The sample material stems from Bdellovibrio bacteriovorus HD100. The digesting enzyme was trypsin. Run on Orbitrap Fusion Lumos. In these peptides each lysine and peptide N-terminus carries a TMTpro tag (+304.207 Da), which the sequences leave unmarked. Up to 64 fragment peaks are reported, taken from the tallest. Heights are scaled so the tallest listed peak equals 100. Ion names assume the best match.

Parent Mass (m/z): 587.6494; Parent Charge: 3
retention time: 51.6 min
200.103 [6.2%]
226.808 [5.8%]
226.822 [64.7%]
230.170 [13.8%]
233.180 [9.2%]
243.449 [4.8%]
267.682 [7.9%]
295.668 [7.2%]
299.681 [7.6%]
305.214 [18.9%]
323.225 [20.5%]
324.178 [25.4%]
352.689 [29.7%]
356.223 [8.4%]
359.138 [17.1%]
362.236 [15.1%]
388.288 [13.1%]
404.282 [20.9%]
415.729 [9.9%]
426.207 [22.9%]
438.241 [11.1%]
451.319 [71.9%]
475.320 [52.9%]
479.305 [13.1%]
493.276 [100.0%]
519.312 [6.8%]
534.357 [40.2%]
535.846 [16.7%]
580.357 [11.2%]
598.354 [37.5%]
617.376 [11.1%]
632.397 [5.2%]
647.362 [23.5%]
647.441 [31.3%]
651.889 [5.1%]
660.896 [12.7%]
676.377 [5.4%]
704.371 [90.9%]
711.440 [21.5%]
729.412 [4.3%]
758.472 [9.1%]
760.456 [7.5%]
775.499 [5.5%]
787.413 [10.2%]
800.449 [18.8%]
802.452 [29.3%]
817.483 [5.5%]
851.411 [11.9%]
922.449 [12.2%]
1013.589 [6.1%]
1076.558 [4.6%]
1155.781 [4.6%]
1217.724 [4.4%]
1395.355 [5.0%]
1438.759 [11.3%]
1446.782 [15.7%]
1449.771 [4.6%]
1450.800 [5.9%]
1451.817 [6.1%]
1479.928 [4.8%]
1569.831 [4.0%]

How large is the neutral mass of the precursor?
In daltons, 1759.926, from (m/z − 1.00728) × 3.

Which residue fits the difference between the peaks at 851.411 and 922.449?
They sit 71.038 apart, and that matches alanine (A) (residue mass 71.037).

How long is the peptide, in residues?
11 amino acid residues.

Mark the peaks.
* 451.32 = y1 +K
* 598.35 = y2 +M[Oxidation]
* 299.68 = y2^2+
* 711.44 = y3 +L
* 356.22 = y3^2+
* 362.24 = b1 +G
* 493.28 = b2 +M
* 704.37 = b5 +PGG
* 851.41 = b6 +M[Oxidation]
* 922.45 = b7 +A
* 534.36 = y2-CH4SO
* 267.68 = y2-CH4SO^2+
* 647.44 = y3-CH4SO
* 775.50 = y4-CH4SO
* 787.41 = b6-CH4SO
* 676.38 = a5
* 359.14 = PGGM[Oxidation] internal
* 305.21 = tag ion

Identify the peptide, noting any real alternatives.
#1 GMPGGM[Oxidation]AQLM[Oxidation]K | 0.99

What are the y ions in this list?
y1, y2 and y3.

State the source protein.
Nucleoid-associated protein Bd3732 (Bd3732, Q6MH31), residues 3 to 13.